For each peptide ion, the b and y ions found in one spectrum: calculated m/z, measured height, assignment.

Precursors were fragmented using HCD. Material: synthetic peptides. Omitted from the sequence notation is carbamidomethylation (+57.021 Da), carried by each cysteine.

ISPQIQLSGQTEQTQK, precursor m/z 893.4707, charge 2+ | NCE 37
147.113  17 <y1>
201.123  13 <b2>
275.171  22 <y2>
298.176  2 <b3>
376.219  66 <y3>
426.235  49 <b4>
504.278  49 <y4>
539.319  8 <b5>
633.320  43 <y5>
667.377  15 <b6>
734.368  47 <y6>
780.461  1 <b7>
793.413  8 <y14++>
862.427  10 <y7>
919.448  54 <y8>
1006.480  100 <y9>
1119.564  63 <y10>
1247.623  30 <y11>
1360.707  33 <y12>
1488.765  3 <y13>
1585.818  2 <y14>

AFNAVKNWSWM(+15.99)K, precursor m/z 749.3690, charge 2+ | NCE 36
147.113  23 <y1>
219.113  48 <b2>
294.148  47 <y2>
333.156  100 <b3>
404.193  55 <b4>
466.243  4 <b8++>
480.228  15 <y3>
498.242  10 <y7++>
503.261  36 <b5>
567.260  21 <y4>
583.295  3 <y9++>
745.399  10 <b7>
753.339  14 <y5>
867.382  22 <y6>
931.478  57 <b8>
995.477  26 <y7>
1018.510  10 <b9>
1094.545  11 <y8>

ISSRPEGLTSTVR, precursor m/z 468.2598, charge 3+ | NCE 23
201.123  6 <b2>
282.161  4 <y5++>
364.190  1 <b7++>
375.235  2 <y3>
420.732  4 <b8++>
462.267  17 <y4>
471.256  3 <b9++>
563.315  11 <y5>
601.828  37 <y11++>
645.344  100 <y12++>
727.373  6 <b7>
840.457  5 <b8>

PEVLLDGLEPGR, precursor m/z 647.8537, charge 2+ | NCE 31
175.119  5 <y1>
227.103  100 <b2>
326.171  86 <b3>
329.193  45 <y3>
439.255  33 <b4>
458.236  12 <y4>
552.339  7 <b5>
571.320  6 <y5>
628.341  70 <y6>
667.366  9 <b6>
724.388  1 <b7>
743.368  79 <y7>
856.452  83 <y8>
966.514  4 <b9>
969.536  69 <y9>
1068.605  52 <y10>
1197.647  14 <y11>

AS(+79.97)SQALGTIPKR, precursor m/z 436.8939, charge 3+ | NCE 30
175.119  16 <y1>
200.637  15 <y3++>
239.043  3 <b2>
257.179  3 <y4++>
303.214  3 <y2>
307.703  2 <y5++>
336.214  18 <y6++>
392.756  23 <y7++>
400.267  100 <y3>
428.274  32 <y8++>
492.303  7 <y9++>
513.351  15 <y4>
535.819  3 <y10++>
614.398  16 <y5>
671.420  92 <y6>
784.504  33 <y7>
855.541  24 <y8>

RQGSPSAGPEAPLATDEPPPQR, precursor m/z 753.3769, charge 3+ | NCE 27
175.119  4 <y1>
249.145  3 <y4++>
285.167  2 <b2>
297.672  27 <y5++>
371.186  5 <b8++>
400.230  7 <y3>
419.712  6 <b9++>
429.220  12 <b4>
470.230  5 <y8++>
484.233  26 <b10++>
497.283  16 <y4>
505.749  3 <y9++>
519.752  30 <b11++>
568.278  19 <b12++>
594.336  100 <y5>
610.817  35 <y11++>
613.305  6 <b6>
624.820  9 <b13++>
646.336  9 <y12++>
660.339  11 <b14++>
684.342  22 <b7>
710.863  5 <b15++>
723.378  24 <y6>
741.364  39 <b8>
759.383  4 <y14++>
768.376  3 <b16++>
832.897  3 <b17++>
838.417  23 <b9>
881.424  2 <b18++>
939.453  43 <y8>
967.459  26 <b10>
1010.490  38 <y9>
1038.496  76 <b11>
1123.574  8 <y10>
1220.627  53 <y11>
1248.633  7 <b13>
1291.664  4 <y12>
1319.670  7 <b14>
1420.707  2 <y13>
1535.745  1 <b16>
1664.787  5 <b17>